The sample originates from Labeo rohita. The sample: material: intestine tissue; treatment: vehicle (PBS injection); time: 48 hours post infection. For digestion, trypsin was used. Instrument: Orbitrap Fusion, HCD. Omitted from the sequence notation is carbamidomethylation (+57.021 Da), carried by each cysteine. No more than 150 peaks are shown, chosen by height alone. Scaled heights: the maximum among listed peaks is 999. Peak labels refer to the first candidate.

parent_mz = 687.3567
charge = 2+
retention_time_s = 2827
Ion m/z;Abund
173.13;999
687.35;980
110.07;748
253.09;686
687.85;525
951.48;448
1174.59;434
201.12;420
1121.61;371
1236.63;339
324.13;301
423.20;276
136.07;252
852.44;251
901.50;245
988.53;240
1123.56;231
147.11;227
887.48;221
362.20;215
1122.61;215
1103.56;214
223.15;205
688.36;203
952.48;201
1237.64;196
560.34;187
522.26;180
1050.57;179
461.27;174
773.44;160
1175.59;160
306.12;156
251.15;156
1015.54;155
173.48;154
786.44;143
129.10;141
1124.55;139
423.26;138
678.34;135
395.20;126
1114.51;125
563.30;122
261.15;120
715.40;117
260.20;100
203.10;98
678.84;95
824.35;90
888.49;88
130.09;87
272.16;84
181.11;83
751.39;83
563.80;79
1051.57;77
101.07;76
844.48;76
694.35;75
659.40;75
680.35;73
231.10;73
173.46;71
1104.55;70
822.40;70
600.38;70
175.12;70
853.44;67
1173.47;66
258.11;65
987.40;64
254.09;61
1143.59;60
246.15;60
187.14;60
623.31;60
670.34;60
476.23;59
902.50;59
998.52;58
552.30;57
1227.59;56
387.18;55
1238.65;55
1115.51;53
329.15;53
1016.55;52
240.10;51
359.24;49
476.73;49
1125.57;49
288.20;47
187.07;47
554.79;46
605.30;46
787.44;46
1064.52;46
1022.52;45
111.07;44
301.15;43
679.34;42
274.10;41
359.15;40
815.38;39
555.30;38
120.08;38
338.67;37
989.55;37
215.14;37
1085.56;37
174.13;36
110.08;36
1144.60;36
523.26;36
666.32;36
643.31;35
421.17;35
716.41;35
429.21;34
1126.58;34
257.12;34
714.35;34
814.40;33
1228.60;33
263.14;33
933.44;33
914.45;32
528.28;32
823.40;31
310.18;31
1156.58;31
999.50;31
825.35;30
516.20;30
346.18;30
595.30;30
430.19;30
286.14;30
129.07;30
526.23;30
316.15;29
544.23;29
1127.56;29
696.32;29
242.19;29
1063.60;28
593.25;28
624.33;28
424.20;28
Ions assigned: Q immonium at 101.07, H immonium at 110.07, H immonium+i at 111.07, y1-H2O at 129.10, y1-NH3 at 130.09, Y immonium at 136.07, y1 at 147.11, y2-H2O at 242.19, b2 at 253.09, b2+i at 254.09, y2 at 260.20, int(DAV) at 286.14, int(TAQ) at 301.15, b3-H2O at 306.12, b3 at 324.13, int(AQE) at 329.15, b7-H2O(2+) at 338.67, a4 at 395.20, b4 at 423.20, y3 at 423.26, b4+i at 424.20, int(TAQE) at 430.19, b9(2+) at 476.23, b5 at 522.26, b5+i at 523.26, y4 at 552.30, b6-H2O at 605.30, b6 at 623.31, p-H2O(2+) at 678.34, p-H2O(2+)+i at 678.84, y5 at 680.35, p(2+) at 687.35, p(2+)+i at 687.85, p(2+)+2i at 688.36, b7 at 694.35, y6 at 751.39, b8 at 822.40, b8+i at 823.40, y7 at 852.44, y7+i at 853.44, b9-H2O at 933.44, y9 at 1050.57, y9+i at 1051.57, b10 at 1114.51, b10+i at 1115.51, y10 at 1121.61, y10+i at 1122.61, b11 at 1227.59, b11+i at 1228.60, y11 at 1236.63, y11+i at 1237.64, y11+2i at 1238.65
Proposed peptide: HDAVVTAQEYLK (confidence 0.99)
Modifications: none | Elemental formula: C61H96N16O20 | Measured neutral mass: 1372.699 Da | Order not shown by the fragments: none
Another precursor seems to contribute: SIADSGANVVVTGGK (2+), giving b2 at 201.12, y3 at 261.15, b3 at 272.16, y4 at 362.20, b4 at 387.18, y5 at 461.27, y6 at 560.34, y7 at 659.40, y8 at 773.44, b9 at 815.38, y9 at 844.48, y10 at 901.50, b10 at 914.45, y11 at 988.53, y12 at 1103.56, y13 at 1174.59